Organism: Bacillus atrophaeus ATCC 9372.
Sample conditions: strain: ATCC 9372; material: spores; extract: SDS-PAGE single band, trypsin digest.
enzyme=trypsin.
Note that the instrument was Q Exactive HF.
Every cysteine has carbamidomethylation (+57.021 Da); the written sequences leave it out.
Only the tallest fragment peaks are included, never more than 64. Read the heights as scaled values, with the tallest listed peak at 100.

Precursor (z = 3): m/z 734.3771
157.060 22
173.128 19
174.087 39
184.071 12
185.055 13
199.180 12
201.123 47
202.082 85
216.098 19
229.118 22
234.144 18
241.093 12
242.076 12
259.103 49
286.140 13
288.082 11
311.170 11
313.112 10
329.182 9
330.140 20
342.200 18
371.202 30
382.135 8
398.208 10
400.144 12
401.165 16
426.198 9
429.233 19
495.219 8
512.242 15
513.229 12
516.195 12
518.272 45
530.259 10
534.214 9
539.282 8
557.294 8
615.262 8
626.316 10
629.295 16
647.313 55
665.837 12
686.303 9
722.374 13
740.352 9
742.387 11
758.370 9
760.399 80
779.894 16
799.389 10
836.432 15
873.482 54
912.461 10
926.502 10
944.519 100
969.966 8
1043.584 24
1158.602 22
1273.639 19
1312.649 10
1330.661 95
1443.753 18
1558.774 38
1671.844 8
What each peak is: y8 944.519, y12 1330.661, b2 202.082, y6 760.399, y5 647.313, y7 873.482, b3 259.103, int(SL) 201.123, y4 518.272, a2 174.087, y14 1558.774, y3 371.202, y9 1043.584, int(ID) 229.118, b4 330.140, int(SL-CO) 173.128, int(SGA) 216.098, int(SLID) 429.233, y11 1273.639, int(LID) 342.200, y13 1443.753, y2 234.144, y14^2 779.894, int(DIGD) 401.165, y15^2 836.432, b6-H2O 512.242, y13^2 722.374, int(DIG) 286.140, b2-NH3 185.055, b6-NH3 513.229, b3-H2O 241.093, b5-NH3 400.144, b3-NH3 242.076, y12^2 665.837, b2-H2O 184.071, int(GDD) 288.082, y6-H2O 742.387, b7-NH3 626.316, y8-H2O 926.502, b4-NH3 313.112, b6 530.259, y12-H2O 1312.649, b8 758.370, b8-H2O 740.352, int(GASL) 329.182, y15 1671.844
Plausible peptides: {"NSGASLIDIGDDVALLEFHSK": "confident"}
Molecular formula: C96H153N25O34; Intensity explained: 86%; Cleavages seen: 16 of 20; Species: Bacillus atrophaeus; Measured neutral mass: 2200.109 Da